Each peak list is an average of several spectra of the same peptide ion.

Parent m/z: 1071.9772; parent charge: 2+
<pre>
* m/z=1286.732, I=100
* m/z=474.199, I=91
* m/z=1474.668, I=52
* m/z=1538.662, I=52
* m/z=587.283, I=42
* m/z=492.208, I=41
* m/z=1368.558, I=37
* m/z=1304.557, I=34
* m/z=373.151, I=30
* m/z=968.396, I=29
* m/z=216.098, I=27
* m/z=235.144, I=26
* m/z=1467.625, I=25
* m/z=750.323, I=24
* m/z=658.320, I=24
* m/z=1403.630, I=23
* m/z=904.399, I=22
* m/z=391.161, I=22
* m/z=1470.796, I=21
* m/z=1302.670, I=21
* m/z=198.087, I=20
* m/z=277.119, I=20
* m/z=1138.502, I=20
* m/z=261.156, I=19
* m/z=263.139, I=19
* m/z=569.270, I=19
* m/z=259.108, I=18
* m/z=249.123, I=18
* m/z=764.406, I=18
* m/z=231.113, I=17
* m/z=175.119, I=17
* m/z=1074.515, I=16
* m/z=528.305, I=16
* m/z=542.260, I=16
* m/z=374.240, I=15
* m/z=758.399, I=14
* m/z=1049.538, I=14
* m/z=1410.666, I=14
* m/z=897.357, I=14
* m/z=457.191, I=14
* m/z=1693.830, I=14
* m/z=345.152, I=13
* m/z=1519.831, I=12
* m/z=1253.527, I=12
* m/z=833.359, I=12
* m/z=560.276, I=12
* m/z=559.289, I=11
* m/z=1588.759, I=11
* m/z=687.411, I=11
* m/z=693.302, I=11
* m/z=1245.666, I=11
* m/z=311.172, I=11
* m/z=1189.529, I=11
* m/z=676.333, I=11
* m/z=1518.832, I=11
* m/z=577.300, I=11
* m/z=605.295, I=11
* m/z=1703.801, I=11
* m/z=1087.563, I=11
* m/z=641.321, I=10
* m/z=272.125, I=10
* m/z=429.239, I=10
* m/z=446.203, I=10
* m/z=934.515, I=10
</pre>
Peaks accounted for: 693.302 y6, 750.323 y7 +G, 897.357 y8 +M[+15.9949], 968.396 y9 +A, 1138.502 y11 +GI, 1253.527 y12 +D, 1368.558 y13 +D, 1467.625 y14 +V, 1538.662 y15 +A, 277.119 b2 +EF, 391.161 b3 +N, 492.208 b4 +T, 605.295 b5 +I, 676.333 b6 +A, 833.359 y8-CH4SO, 904.399 y9-CH4SO, 1074.515 y11-CH4SO, 1189.529 y12-CH4SO, 1304.557 y13-CH4SO, 1403.630 y14-CH4SO, 1474.668 y15-CH4SO, 259.108 b2-H2O, 373.151 b3-H2O, 474.199 b4-H2O, 587.283 b5-H2O, 658.320 b6-H2O, 249.123 a2, 577.300 a5, 198.087 internal-NT-H2O, 216.098 internal-NT
Possible sequences: {"EFNTIAVDDGIAM[+15.9949]GHGGM[+15.9949]LY": "very high"}
Calculated monoisotopic mass: 2141.9398 Da; Organism: Escherichia coli; Stretches of unproven order: E1-F2, G10-I11, H15-Y20

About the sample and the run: Taxon: Escherichia coli. Fragmentation | HCD.